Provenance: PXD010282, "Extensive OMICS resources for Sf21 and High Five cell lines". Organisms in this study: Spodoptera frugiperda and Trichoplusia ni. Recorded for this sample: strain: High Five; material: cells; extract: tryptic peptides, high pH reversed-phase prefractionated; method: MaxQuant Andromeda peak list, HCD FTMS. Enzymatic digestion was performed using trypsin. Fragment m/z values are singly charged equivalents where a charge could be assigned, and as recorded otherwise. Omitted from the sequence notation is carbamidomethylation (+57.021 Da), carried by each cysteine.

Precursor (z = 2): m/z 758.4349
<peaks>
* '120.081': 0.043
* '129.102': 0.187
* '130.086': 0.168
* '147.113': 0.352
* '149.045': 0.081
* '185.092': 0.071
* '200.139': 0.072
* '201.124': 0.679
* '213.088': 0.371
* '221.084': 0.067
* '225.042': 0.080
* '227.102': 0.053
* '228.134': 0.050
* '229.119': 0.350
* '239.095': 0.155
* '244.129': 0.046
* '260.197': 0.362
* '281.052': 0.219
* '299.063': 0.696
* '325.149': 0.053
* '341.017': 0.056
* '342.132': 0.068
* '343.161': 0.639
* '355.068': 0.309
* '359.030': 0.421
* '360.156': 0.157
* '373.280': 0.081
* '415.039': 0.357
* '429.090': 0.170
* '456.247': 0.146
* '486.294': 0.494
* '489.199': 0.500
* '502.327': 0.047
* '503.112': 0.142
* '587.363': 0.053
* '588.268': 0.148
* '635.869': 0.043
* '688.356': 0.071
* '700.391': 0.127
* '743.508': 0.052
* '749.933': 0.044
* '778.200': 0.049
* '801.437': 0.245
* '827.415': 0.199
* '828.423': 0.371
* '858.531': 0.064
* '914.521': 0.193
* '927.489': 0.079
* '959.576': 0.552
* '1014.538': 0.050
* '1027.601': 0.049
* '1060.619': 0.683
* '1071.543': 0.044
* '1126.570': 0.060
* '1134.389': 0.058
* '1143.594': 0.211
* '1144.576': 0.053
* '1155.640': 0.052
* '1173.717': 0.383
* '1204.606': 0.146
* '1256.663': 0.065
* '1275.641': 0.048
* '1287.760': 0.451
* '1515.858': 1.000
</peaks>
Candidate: DLNLTTDKIELLK, probability 0.99
Mods: none | Formula: C67H118N16O23 | Calculated monoisotopic mass: 1514.8556 Da | Mass error: -0.2 ppm | Organism: Trichoplusia ni | Measured neutral mass: 1514.855 Da | Residues whose order the peaks leave open: D1-L2, K8-I9
Assignments: 147.113 is y_1 | 260.197 is y_2 | 373.280 is y_3 | 502.327 is y_4 | 743.508 is y_6 | 858.531 is y_7 | 959.576 is y_8 | 1060.619 is y_9 | 1173.717 is y_10 | 587.363 is y_10++ | 1287.760 is y_11 | 229.119 is b_2 | 343.161 is b_3 | 456.247 is b_4 | 1014.538 is b_9 | 1143.594 is b_10 | 1256.663 is b_11 | 129.102 is y_1-H2O | 130.086 is y_1-NH3 | 635.869 is y_11-NH3++ | 325.149 is b_3-H2O | 1126.570 is b_10-NH3 | 201.124 is a_2 | 749.933 is p-NH3++ | 1515.858 is p | 200.139 is internal-LN-CO | 228.134 is internal-LN | 244.129 is internal-DK